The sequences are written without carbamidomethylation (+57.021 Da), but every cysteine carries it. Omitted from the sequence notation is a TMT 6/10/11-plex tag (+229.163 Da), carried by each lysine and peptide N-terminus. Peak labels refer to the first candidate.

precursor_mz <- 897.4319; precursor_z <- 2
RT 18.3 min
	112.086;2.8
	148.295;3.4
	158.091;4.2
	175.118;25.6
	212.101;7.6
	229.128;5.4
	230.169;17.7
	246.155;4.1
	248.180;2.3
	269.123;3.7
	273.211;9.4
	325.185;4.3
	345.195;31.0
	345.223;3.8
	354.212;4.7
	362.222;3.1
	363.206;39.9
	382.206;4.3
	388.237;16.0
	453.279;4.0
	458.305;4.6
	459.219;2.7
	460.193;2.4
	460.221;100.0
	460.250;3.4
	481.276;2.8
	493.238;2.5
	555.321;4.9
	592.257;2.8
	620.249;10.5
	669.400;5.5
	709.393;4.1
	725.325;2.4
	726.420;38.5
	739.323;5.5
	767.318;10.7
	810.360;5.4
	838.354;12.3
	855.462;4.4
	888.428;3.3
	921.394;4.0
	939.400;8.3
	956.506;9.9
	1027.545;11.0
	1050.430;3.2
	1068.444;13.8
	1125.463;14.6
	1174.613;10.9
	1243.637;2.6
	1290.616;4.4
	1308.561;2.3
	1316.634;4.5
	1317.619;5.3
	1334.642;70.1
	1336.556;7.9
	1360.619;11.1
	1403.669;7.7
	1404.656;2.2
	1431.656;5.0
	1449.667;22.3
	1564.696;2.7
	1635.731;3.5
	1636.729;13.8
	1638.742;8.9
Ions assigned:
mz,ion
175.118,y1 +R
246.155,y2 +A
345.223,y3 +V
458.305,y4 +L
669.400,y6 +PN
726.420,y7 +G
855.462,y8 +E
956.506,y9 +T
1027.545,y10 +A
1174.613,y11 +F
1334.642,y12 +C
345.195,b1 +D
460.221,b2 +N[+0.9840]
620.249,b3 +C
767.318,b4 +F
838.354,b5 +A
939.400,b6 +T
1068.444,b7 +E
1125.463,b8 +G
1336.556,b10 +PN
158.091,y1-17
229.128,y2-17
555.321,y5-17
709.393,y7-17
1316.634,y12-18
1317.619,y12-17
921.394,b6-18
1050.430,b7-18
592.257,a3
739.323,a4
810.360,a5
1308.561,a10
888.428,precursor-18(2+)
212.101,internal-PN
269.123,internal-GPN
325.185,internal-PNL
382.206,internal-GPNL
112.086,Imm-R-17
230.169,whole tag
Peptide: DN[+0.9840]CFATEGPNLVAR, probability 99%
Modifications: deamidation on N2; Chemical formula: C73[13C]4H121N20[15N]O26S; Calculated monoisotopic mass: 1792.8617 Da; Mass error: -6.9 ppm; Intensity explained: 73%; Bond coverage: 12 of 13; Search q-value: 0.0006; Order not fixed by the main ion series: P9-N10

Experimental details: Protein cleavage by trypsin. MS/MS fragmentation: HCD.